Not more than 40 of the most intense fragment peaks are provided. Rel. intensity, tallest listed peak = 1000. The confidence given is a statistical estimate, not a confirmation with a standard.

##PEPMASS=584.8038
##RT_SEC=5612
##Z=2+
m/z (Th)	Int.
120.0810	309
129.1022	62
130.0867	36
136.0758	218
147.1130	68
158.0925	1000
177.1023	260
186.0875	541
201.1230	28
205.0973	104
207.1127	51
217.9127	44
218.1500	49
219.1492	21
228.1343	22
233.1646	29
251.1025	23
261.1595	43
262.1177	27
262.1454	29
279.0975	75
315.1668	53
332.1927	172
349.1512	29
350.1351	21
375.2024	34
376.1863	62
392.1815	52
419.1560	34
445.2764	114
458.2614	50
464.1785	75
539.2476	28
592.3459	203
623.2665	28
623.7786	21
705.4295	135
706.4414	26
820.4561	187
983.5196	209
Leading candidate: (+57.02)-GAYDIFLNAK
Match probability: 70%
Could also be: none found
Neutral mass: 1167.593 Da
Fragment annotation:
imm F 120.0810
y1-H2O 129.1022
y1-NH3 130.0867
imm Y 136.0758
y1 147.1130
a2 158.0925
b2 186.0875
y2-NH3 201.1230
y2 218.1500
internal-LN 228.1343
internal-IF-CO 233.1646
internal-YD-CO 251.1025
internal-IF 261.1595
internal-YD 279.0975
y3-NH3 315.1668
y3 332.1927
b3 349.1512
internal-AYD 350.1351
internal-FLN 375.2024
internal-DIF 376.1863
internal-YDI 392.1815
y4 445.2764
b4 464.1785
internal-YDIF 539.2476
y5 592.3459
y6 705.4295
y7 820.4561
y8 983.5196

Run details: Sampled organism(s): Homo sapiens. Recorded for this sample: material: CD4+ T helper cells (TH0 culture); treatment: UV crosslinking; extract: oligo-dT RNA interactome capture eluate, RNase treated. Protein cleavage by trypsin. Spectra were acquired by HCD fragmentation; the instrument was Q Exactive HF.